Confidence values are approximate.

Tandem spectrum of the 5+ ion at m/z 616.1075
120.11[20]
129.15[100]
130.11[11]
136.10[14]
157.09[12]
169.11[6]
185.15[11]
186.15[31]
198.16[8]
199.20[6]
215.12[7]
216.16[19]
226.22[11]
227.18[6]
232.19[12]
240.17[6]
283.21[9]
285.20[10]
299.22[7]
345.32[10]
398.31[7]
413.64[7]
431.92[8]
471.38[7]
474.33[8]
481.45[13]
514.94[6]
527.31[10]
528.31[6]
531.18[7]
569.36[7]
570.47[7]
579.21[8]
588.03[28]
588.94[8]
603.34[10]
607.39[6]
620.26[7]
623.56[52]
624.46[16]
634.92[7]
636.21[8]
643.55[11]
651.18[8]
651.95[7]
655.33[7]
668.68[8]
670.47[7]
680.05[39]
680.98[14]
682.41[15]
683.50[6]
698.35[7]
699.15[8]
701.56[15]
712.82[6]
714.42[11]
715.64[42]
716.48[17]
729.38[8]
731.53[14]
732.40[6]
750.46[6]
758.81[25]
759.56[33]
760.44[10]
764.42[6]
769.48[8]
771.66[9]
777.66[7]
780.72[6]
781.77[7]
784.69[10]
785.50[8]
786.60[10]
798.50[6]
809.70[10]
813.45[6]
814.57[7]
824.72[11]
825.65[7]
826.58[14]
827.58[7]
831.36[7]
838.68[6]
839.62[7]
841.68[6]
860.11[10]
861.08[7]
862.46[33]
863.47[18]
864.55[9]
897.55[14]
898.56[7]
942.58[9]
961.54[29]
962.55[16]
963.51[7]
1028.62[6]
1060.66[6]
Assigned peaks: y4 at 474.33, y5 at 603.34, y6 at 731.53, y7 at 862.46, y8 at 961.54, y8(2+) at 481.45, y9 at 1060.66, y10(2+) at 588.03, y11(2+) at 623.56, y12(2+) at 680.05, y13(2+) at 715.64, b2 at 216.16, b3(2+) at 157.09, b8 at 897.55, b9 at 1028.62, b12(2+) at 701.56, b13(2+) at 758.81, b15(2+) at 860.11, y1-H2O at 129.15, y6-NH3 at 714.42, b2-H2O at 198.16, a3 at 285.20, y6+i at 732.40, y7+i at 863.47, b8+i at 898.56, y8+i at 962.55
Assignment: SKPDKDLLMEEDDMALANVVMQEAQKK
Probability: 0.99
Mass error: +2.7 ppm; Intensity explained: 45%; Bond coverage: 16 of 26; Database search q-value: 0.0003; From protein: Condensin-2 complex subunit D3 (NCAPD3, P42695); Species: Homo sapiens; Observed mass: 3075.501 Da; Stretches of unproven order: S1-K2, D4-L8, E10-D12, A24-K27

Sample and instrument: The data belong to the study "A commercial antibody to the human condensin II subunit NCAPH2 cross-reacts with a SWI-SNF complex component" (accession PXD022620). The sample is from Homo sapiens. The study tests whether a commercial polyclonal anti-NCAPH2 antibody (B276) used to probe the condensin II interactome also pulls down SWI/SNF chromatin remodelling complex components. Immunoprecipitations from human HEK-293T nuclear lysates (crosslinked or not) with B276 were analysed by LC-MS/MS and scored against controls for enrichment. Sample details: extract: on-bead tryptic digest of immunoprecipitate; method: Orbitrap Fusion. The protein sample was treated with trypsin for digestion. Method used for fragmentation: HCD. Fragment masses are of low resolution, good to about 0.5 m/z.